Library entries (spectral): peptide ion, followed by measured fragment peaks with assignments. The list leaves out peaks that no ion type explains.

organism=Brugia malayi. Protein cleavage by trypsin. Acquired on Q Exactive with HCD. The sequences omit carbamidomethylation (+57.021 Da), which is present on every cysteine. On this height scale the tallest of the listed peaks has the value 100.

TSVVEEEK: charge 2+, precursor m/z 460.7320
102.06 45 imm. E
129.10 100 y(1)-H2O+
130.09 59 y(1)-NH3+
147.11 85 y(1)+
161.09 43 a(2)+
171.08 21 b(2)-H2O+
189.09 29 b(2)+
258.14 29 y(2)-H2O+
270.14 20 b(3)-H2O+
276.15 16 y(2)+
387.19 23 y(3)-H2O+
405.20 11 y(3)+
516.23 10 y(4)-H2O+
534.24 24 y(4)+
633.31 53 y(5)+
732.37 33 y(6)+
Assignment confidence: very strong

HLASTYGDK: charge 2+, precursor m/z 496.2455
110.07 100 imm. H
129.10 29 y(1)-H2O+
130.09 19 y(1)-NH3+
131.08 2 internal-AS-CO
136.07 39 imm. Y
141.07 3 internal-AS-H2O
147.11 18 y(1)+
157.13 14 internal-LA-CO
159.08 3 internal-AS
185.13 6 internal-LA
221.09 2 internal-YG
223.15 32 a(2)+
244.13 2 y(2)-H2O+
251.15 29 b(2)+
262.14 5 y(2)+
304.17 8 b(3)-H2O+
319.16 11 y(3)+
322.19 2 b(3)+
336.12 2 internal-YGD
482.22 7 y(4)+
583.27 3 y(5)+
670.30 5 y(6)+
741.34 22 y(7)+
845.37 2 b(8)+
854.42 10 y(8)+
Assignment confidence: very strong

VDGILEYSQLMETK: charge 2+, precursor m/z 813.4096
101.07 24 imm. Q
102.05 12 imm. E
104.05 11 imm. M
129.10 22 y(1)-H2O+
130.09 18 y(1)-NH3+
136.08 54 imm. Y
143.12 55 internal-GI-CO
147.11 21 y(1)+
171.11 21 internal-GI
187.11 24 a(2)+
199.18 12 internal-IL-CO
215.10 66 b(2)+
215.14 18 internal-LE-CO
216.10 26 internal-SQ
227.17 13 internal-IL
243.13 31 internal-LE
248.16 38 y(2)+
272.12 100 b(3)+
284.20 12 internal-GIL
286.14 44 internal-DGI
329.18 12 internal-SQL
357.21 51 a(4)+
359.19 28 y(3)-H2O+
377.20 14 y(3)+
385.21 27 b(4)+
399.22 23 internal-DGIL
508.24 26 y(4)+
621.32 12 y(5)+
836.42 45 y(7)+
999.48 58 y(8)+
1128.52 49 y(9)+
1241.60 63 y(10)+
Assignment confidence: very strong